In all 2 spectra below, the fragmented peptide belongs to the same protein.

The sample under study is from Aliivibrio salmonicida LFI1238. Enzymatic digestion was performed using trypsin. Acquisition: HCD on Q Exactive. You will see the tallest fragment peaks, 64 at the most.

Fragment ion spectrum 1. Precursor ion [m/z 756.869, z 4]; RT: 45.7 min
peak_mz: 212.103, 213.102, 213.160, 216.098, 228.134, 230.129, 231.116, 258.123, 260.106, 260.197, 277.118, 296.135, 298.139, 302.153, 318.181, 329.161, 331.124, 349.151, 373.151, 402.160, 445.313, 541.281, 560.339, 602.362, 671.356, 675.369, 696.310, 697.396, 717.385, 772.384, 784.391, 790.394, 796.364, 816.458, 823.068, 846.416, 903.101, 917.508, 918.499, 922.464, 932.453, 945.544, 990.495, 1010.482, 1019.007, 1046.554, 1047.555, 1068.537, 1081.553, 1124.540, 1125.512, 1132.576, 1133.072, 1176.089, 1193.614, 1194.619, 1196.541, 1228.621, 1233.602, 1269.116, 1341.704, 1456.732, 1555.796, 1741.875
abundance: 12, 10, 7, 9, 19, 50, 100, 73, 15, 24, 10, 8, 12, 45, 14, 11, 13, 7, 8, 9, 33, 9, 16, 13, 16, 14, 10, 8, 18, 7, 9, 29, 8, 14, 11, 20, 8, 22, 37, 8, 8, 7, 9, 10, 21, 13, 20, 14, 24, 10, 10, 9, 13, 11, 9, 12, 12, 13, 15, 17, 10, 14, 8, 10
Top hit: MVAWADSGAVGHTWVDLFYKDDN(+0.98)GKIK [confident, 99%]
Assigned peaks: 216.098 SGA internal, 228.134 GAV internal, 230.129 AW-CO internal, 231.116 b2+, 258.123 AW internal, 260.197 y2+, 296.135 GHT internal, 302.153 b3+, 329.161 AWA internal, 331.124 ADSG internal, 373.151 WAD internal, 445.313 y4+, 541.281 y9++, 560.339 y5+, 671.356 y11++, 675.369 y6+, 772.384 y7-H2O+, 784.391 y21+++, 790.394 y7+, 846.416 y23+++, 918.499 y8+, 990.495 y16++, 1019.007 y17++, 1068.537 y18++, 1081.553 y9+, 1132.576 y20++, 1133.072 y20++ 13C, 1176.089 y21++, 1228.621 y10+, 1233.602 y22++, 1269.116 y23++, 1341.704 y11+, 1456.732 y12+, 1555.796 y13+, 1741.875 y14+

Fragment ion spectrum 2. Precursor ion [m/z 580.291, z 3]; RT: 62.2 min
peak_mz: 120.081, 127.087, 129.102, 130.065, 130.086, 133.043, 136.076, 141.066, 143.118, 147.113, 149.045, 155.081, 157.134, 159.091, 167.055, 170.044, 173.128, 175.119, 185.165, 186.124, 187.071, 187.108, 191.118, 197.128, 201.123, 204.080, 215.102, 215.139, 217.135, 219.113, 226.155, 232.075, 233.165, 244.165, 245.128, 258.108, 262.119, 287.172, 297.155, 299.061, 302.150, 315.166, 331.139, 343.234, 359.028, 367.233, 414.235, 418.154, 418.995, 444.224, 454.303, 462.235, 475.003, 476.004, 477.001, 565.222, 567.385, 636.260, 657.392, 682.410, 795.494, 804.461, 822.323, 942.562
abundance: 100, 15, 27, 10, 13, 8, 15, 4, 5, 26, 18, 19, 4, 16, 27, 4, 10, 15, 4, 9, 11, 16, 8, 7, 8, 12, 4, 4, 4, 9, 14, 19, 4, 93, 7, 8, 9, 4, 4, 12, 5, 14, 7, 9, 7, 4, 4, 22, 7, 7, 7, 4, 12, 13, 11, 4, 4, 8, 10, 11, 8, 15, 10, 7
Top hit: C(+57.02)AWFAGELFNSLVPK [confident, 99%]
Assigned peaks: 120.081 F immonium, 129.102 y1-H2O+, 130.086 y1-NH3+, 133.043 a1+, 147.113 y1+, 159.091 W immonium, 173.128 SL-CO internal, 187.071 GE internal, 191.118 FA-CO internal, 197.128 VP internal, 201.123 SL internal, 204.080 a2+, 219.113 FA internal, 226.155 y2-H2O+, 232.075 b2+, 244.165 y2+, 258.108 AGE internal, 262.119 FN internal, 297.155 NSL-H2O internal, 315.166 NSL internal, 343.234 y3+, 414.235 NSLV internal, 418.154 b3+, 462.235 LFNS internal, 565.222 b4+, 636.260 b5+, 657.392 y6+, 804.461 y7+, 822.323 b7+

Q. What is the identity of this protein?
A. Extracellular protein (VSAL_II0252, B6EQM9).

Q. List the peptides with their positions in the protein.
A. MVAWADSGAVGHTWVDLFYKDDNGKIK (81-107), CAWFAGELFNSLVPK (180-194).

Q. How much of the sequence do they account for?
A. Coverage: 42 of 434 residues, 10%.